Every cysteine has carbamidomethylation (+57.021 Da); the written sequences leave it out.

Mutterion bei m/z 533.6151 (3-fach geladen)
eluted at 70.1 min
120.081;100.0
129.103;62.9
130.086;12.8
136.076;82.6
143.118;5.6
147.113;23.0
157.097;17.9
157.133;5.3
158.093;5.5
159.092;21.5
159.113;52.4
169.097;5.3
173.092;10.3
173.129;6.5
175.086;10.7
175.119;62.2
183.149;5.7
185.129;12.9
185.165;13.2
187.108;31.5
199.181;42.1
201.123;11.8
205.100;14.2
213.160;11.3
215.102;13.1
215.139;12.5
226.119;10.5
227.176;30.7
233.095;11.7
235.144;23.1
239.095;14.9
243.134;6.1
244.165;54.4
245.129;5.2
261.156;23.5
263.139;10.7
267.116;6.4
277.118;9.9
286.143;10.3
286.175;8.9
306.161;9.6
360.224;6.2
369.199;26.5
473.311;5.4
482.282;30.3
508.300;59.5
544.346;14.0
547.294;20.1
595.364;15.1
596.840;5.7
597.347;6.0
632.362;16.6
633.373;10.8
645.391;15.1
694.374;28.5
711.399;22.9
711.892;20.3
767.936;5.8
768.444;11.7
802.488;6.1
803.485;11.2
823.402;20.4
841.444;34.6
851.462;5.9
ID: KSVTMFEMTALVNK
Confidence: 99%
Not ruled out: n/a
PTMs: none | Molecular formula: C70H119N17O21S2 | Monoisotopic mass: 1597.8208 Da | Intensity explained: 24% | Bond coverage: 8 of 13 | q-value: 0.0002 | Organism: Myxococcus xanthus | Measured neutral mass: 1597.823 Da
Fragment matches: 120.08 = immonium F, 129.10 = y1-H2O, 130.09 = y1-NH3, 147.11 = y1, 261.16 = y2, 360.22 = y3, 473.31 = y4, 544.35 = y5, 547.29 = b5, 645.39 = y6, 823.40 = b7

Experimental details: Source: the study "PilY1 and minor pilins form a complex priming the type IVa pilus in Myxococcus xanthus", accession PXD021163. Species: Myxococcus xanthus DK 1622. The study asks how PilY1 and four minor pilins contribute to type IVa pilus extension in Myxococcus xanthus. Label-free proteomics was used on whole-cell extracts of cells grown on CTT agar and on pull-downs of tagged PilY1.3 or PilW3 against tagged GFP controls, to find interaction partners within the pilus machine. Experimental condition: strain: DK1622 derivative. Digest: trypsin. Instrument of acquisition: Q Exactive.